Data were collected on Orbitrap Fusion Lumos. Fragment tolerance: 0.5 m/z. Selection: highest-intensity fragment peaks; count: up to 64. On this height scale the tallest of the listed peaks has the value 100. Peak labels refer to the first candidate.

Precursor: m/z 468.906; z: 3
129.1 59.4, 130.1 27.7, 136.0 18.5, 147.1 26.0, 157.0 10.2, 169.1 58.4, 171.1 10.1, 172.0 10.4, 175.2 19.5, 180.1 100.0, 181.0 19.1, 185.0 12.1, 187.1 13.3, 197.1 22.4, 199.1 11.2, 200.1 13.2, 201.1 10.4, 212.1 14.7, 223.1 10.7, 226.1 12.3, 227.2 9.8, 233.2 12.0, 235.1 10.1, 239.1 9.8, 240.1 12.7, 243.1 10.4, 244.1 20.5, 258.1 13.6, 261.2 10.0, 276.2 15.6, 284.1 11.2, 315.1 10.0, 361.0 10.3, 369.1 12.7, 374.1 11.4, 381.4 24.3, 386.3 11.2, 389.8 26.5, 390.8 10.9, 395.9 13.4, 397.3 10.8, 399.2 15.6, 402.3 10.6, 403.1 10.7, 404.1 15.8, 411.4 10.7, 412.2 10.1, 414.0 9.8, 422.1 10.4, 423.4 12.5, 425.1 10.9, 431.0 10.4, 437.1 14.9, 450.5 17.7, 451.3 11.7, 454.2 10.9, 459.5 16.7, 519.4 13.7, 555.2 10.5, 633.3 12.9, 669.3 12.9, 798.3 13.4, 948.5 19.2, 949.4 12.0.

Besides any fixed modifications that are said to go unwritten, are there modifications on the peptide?
Yes. To report: oxidation on M2.

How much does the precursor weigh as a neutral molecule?
Applying (m/z − 1.00728) × 3 yields 1403.696 Da.

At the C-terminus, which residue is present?
Lysine, i.e. K.

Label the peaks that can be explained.
147.1 y1; 276.2 y2; 404.1 y3; 633.3 y5; 948.5 y8; 261.2 b2; 180.1 b3^2; 129.1 y1-H2O; 243.1 b2-H2O; 233.2 a2; 949.4 y8+i

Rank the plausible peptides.
LM(+15.99)PVSDINDKEK
Estimated probability: 99%

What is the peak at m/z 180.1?
m/z 180.1 represents b3^2, namely the first 3 residues (LMP), charge 2+.

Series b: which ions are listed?
b2 and b3.

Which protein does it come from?
Amidophosphoribosyltransferase (Ppat, P35433), residues 211 to 222.